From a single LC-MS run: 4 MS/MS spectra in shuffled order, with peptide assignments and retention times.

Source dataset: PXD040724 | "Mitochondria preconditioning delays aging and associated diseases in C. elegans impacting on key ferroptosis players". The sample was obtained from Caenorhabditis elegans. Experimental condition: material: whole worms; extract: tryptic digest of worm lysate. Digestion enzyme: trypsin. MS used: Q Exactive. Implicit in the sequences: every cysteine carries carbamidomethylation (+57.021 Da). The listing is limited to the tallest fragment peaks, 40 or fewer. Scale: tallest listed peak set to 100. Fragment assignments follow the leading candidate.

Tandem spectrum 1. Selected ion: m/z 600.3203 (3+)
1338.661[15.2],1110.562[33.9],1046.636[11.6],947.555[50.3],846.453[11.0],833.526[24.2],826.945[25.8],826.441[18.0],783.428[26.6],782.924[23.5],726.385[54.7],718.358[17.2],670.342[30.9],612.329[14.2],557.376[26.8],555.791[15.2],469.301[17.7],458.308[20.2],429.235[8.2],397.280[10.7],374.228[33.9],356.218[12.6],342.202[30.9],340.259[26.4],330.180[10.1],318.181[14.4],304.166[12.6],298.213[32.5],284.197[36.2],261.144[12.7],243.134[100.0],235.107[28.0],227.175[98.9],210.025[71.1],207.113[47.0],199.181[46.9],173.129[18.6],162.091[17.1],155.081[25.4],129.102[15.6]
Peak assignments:
718.358  y6
846.453  y7 +K
1110.562  y9 +YT
555.791  y9²⁺
612.329  y10²⁺ +I
1338.661  y11 +D
726.385  y12²⁺ +L
782.924  y13²⁺ +I
826.441  y14²⁺ +S
235.107  b2 +FS
670.342  b11²⁺
129.102  y1-H2O
330.180  b3-H2O
207.113  a2
342.202  ILD internal
429.235  SILD internal
783.428  y13²⁺ 13C
826.945  y14²⁺ 13C
First choice: FSILDIYTKEELAEK, 99%
tR = 128.6 min

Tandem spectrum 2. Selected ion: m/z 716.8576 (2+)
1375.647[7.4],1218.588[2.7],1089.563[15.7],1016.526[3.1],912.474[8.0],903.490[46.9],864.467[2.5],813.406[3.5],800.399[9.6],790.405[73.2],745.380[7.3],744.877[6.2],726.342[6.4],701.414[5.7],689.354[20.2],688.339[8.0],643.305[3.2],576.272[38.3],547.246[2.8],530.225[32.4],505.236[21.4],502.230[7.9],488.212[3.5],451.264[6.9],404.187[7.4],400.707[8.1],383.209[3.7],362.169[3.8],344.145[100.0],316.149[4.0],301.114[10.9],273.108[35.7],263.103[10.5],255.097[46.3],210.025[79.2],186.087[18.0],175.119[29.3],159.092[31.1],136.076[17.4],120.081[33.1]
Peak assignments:
175.119  y1 +R
404.187  y3 +ND
505.236  y4 +T
576.272  y5 +A
689.354  y6 +L
790.405  y7 +T
903.490  y8 +I
1089.563  y9 +W
273.108  b2 +[+42.0106]-TE
344.145  b3 +A
530.225  b4 +W
643.305  b5 +I
488.212  y4-NH3
255.097  b2-H2O
726.342  b6-H2O
316.149  a3
502.230  a4
159.092  immonium W
First choice: [+42.0106]-TEAWITLATNDR, 99%
tR = 155.2 min

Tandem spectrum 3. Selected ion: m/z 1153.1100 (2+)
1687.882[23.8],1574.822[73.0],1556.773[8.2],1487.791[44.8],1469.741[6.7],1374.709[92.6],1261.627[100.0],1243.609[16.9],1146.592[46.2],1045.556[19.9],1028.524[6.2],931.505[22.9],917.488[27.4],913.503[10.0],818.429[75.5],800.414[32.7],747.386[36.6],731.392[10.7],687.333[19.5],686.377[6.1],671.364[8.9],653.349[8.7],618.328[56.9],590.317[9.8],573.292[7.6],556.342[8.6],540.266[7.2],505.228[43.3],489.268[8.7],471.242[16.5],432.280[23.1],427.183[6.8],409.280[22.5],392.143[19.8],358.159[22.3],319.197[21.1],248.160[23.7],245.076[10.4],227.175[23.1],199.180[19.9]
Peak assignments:
248.160  y2 +TK
319.197  y3 +A
432.280  y4 +L
747.386  y7 +EGE
917.488  y9 +VA
1045.556  y10 +Q
1146.592  y11 +T
1261.627  y12 +D
1374.709  y13 +L
1574.822  y15 +SL
227.175  b2 +IL
489.268  b4 +FD
731.392  b6 +EL
818.429  b7 +S
931.505  b8 +L
1487.791  b13
1687.882  b15 +AE
1028.524  y10-NH3
1243.609  y12-H2O
800.414  b7-H2O
913.503  b8-H2O
199.180  a2
245.076  DE internal
358.159  DEL internal
392.143  FDE internal
505.228  LFDE internal
First choice: ILFDELSLLDTQVAEGELATK, 99%
tR = 180.1 min

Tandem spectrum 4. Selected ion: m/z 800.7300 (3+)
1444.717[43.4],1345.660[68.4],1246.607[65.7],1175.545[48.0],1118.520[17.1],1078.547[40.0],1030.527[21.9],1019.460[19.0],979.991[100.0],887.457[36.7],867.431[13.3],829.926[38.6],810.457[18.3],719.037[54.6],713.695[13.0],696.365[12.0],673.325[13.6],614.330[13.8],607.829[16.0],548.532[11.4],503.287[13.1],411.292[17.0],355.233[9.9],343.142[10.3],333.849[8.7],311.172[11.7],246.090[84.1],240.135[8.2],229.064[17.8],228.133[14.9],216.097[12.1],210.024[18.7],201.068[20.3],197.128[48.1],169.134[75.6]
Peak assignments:
503.287  y4
1019.460  y8
1118.520  y9 +V
1175.545  y10 +G
1345.660  y12 +VA
673.325  y12²⁺
1444.717  y13 +V
829.926  y15²⁺ +TL
979.991  y17²⁺ +WN
719.037  y19³⁺ +PV
246.090  b2 +MN
343.142  b3 +P
614.330  y5-H2O
229.064  b2-NH3
169.134  PV-CO internal
197.128  PV internal
216.097  NT internal
228.133  VAG internal
311.172  NPV internal
First choice: MNPVWNTLVVAGVEEEEKNNK, 99%
tR = 131.7 min